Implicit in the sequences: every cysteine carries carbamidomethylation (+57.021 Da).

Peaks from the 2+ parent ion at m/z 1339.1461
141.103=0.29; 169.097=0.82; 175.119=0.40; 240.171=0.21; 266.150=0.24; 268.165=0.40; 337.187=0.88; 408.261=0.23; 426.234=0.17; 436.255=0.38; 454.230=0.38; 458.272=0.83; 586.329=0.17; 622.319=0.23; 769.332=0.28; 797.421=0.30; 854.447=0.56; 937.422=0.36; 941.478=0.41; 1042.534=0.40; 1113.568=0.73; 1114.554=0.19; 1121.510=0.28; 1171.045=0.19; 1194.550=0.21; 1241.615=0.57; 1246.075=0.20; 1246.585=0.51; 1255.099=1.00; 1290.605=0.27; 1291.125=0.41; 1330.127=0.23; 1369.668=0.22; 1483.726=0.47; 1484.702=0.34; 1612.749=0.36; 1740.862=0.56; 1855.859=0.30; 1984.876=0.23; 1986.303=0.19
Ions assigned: 1255.099 -> y24^2, 337.187 -> b4, 458.272 -> y4, 169.097 -> b2, 1113.568 -> y11, 1241.615 -> y12, 854.447 -> y8, 1740.862 -> y16, 1246.585 -> y24-NH3^2, 1483.726 -> y14, 941.478 -> y9, 1042.534 -> y10, 175.119 -> y1, 268.165 -> PAV internal, 454.230 -> PAVGE internal, 436.255 -> b5, 1612.749 -> y15, 937.422 -> b10, 1855.859 -> y17, 797.421 -> y7, 141.103 -> a2, 1121.510 -> y21^2, 1290.605 -> y25^2, 266.150 -> b3, 1330.127 -> precursor-H2O^2, 622.319 -> b7, 408.261 -> a5, 1369.668 -> y13, 1194.550 -> b12, 1246.075 -> y24-H2O^2, 1171.045 -> y22^2, 586.329 -> y5
Rank 1: PAPAVGEAEDKENQQATSGPNQPSVR
Confidence: 99%
Modified residues: none
Molecular formula: C110H177N35O43
Explained intensity: 87%
Cleavages seen: 20 of 25
Species: Homo sapiens
Observed mass: 2676.278 Da
Order taken from the database: G6-E7, A8-E9, P20-N21, P23-V25

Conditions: Sample origin: Homo sapiens. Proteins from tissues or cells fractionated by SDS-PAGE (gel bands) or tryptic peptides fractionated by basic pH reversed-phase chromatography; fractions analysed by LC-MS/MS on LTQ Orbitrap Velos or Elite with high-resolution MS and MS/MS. Cleavage enzyme: trypsin. Precursors were fragmented using HCD.